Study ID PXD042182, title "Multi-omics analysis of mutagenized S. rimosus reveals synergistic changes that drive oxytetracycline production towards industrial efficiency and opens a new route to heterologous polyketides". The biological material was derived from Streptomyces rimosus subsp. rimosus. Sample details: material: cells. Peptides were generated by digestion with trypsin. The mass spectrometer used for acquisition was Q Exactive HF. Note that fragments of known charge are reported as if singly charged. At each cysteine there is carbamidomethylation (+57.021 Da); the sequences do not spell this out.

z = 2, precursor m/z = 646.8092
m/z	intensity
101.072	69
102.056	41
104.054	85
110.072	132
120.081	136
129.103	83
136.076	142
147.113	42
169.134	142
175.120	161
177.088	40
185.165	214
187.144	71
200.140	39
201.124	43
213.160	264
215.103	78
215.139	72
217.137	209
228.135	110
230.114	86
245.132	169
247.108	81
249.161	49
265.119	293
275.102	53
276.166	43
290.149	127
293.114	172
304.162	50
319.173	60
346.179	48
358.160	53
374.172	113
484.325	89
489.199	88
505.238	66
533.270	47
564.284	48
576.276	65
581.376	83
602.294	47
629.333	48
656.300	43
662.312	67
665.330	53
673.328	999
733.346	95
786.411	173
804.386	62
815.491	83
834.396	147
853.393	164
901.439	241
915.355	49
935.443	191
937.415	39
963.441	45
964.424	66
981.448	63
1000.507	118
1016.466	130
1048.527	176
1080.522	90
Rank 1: EYVDLPAGESGR
Certainty: high
Not ruled out: none in contention
Precursor mass error: -0.5 ppm | Matched intensity: 39% | Backbone bonds with an ion: 8 of 11 | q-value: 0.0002 | Residues whose order the peaks leave open: E1-Y2, G8-E9, S10-G11
Annotation:
175.120	y1
319.173	y3
505.238	y5
576.276	y6
673.328	y7
786.411	y8
901.439	y9
1000.507	y10
293.114	b2
656.300	y7-NH3
275.102	b2-H2O
374.172	b3-H2O
489.199	b4-H2O
102.056	a1
265.119	a2
136.076	immonium Y